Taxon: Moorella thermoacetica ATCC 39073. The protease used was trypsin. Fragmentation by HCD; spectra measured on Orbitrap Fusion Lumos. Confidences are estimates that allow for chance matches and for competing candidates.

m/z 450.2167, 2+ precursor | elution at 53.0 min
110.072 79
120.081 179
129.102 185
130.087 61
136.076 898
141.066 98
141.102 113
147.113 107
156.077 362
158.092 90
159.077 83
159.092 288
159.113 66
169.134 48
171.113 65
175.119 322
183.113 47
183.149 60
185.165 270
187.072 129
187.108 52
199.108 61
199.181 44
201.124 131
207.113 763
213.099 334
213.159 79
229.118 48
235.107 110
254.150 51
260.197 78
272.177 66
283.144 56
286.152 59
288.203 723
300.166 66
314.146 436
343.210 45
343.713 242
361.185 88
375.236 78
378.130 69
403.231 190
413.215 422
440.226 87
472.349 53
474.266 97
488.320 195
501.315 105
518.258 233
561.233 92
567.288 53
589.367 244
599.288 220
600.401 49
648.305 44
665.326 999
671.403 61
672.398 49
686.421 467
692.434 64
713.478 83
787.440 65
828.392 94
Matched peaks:
120.08	imm F
129.10	y1-18
130.09	y1-17
136.08	imm Y
147.11	y1
207.11	a2
235.11	b2
648.31	y5-17
665.33	y5
828.39	y6
Matches: {"AYNEQFK": 0.75}
Neutral mass: 898.419 Da
Probably co-isolated: VLPTILSR (2+), giving y1 175.12, b2 213.16, y3 375.24, y4 488.32, y5 589.37, y6 686.42